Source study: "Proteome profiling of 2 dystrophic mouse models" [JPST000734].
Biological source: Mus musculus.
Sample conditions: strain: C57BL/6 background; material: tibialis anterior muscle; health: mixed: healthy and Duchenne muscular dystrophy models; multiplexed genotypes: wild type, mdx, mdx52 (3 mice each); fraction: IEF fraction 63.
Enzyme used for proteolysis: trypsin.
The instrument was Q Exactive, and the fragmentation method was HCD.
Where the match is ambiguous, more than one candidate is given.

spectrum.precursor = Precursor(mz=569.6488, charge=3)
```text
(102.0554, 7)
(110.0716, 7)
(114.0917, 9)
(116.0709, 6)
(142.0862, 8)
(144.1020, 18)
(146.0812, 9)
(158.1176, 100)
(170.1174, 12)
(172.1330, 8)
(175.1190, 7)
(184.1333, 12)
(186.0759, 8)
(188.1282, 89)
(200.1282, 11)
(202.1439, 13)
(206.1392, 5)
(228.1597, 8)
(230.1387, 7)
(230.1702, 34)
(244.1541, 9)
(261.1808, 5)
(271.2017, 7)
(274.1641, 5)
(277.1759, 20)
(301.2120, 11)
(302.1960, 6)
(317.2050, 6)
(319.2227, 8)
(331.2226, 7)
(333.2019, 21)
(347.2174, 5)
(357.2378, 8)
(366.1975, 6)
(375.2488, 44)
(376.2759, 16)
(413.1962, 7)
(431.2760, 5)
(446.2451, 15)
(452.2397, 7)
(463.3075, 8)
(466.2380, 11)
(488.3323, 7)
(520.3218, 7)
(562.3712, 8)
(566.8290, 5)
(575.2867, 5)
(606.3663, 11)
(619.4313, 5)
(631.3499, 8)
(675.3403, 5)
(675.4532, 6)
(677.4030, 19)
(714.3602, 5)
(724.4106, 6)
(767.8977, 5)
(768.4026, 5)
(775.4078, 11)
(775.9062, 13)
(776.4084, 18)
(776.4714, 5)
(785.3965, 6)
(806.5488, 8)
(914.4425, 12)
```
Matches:
#1 (+229.16)-SEERAEVAE(+14.02)SK(+229.16), probability 90%
Mods: a TMT 6/10/11-plex tag on the N-terminus, methylation on E9 and a TMT 6/10/11-plex tag on K11
Chemical formula: C66[13C]8H125N17[15N]2O26
Theoretical neutral mass: 1705.9252 Da
Error: -0.4 ppm
Explained intensity: 22%
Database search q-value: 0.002
Protein: Tropomyosin beta chain (Tpm2, P58774)
Species: Mus musculus
Observed mass: 1705.925 Da
Residues whose order the peaks leave open: A5-E6
Assignments: imm. E at 102.0554, whole tag at 230.1702, b1 at 317.2050, b4^2 at 366.1975, y1 at 376.2759, b2 at 446.2451, y2 at 463.3075, b6^2 at 466.2380, y8^2 at 566.8290, b3 at 575.2867, y3 at 606.3663, y9^2 at 631.3499, y4 at 677.4030, b4-NH3 at 714.3602, y5 at 776.4714, b5-NH3 at 785.3965, b6-NH3 at 914.4425